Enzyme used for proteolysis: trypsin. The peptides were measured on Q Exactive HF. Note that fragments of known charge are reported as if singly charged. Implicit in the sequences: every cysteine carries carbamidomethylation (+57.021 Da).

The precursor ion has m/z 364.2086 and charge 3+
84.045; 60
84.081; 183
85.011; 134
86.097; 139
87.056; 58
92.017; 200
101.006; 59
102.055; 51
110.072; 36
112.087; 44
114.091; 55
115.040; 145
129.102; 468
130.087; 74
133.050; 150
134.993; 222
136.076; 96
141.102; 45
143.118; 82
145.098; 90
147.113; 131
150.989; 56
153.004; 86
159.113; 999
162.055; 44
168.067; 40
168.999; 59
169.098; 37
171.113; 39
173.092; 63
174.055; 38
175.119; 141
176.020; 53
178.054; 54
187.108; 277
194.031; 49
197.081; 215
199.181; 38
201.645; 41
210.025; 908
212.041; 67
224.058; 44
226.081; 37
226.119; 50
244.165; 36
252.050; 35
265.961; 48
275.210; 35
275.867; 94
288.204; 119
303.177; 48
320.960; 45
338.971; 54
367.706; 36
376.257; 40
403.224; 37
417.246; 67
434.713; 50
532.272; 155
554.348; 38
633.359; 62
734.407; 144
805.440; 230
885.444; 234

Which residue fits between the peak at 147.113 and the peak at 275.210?
The spacing of 128.097 matches lysine (K), whose residue mass is 128.095.

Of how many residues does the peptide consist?
10 residues.

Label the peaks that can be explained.
y1 +K = 147.113, y2 +K = 275.210, y3 +T = 376.257, y5 +EQ = 633.359, y6 +T = 734.407, y6(2+) = 367.706, y7 +A = 805.440, y7(2+) = 403.224, b2 +VS = 187.108, y1-18 = 129.102, y1-17 = 130.087, b2-18 = 169.098, a2 = 159.113, E-18 immonium = 84.045, K-17 immonium = 84.081, E immonium = 102.055

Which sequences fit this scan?
VSVATEQTKK - high

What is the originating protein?
Increased sodium tolerance protein 2 (IST2, P38250, Saccharomyces cerevisiae), residues 846 to 855.

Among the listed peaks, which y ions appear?
y1, y2, y3, y5, y6 and y7.

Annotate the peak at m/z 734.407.
Assignment for m/z 734.407: y6, i.e. the last 6 residues (TEQTKK), charge 1+.

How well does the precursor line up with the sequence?
The theoretical m/z is 364.2083, which gives an error of +0.9 ppm.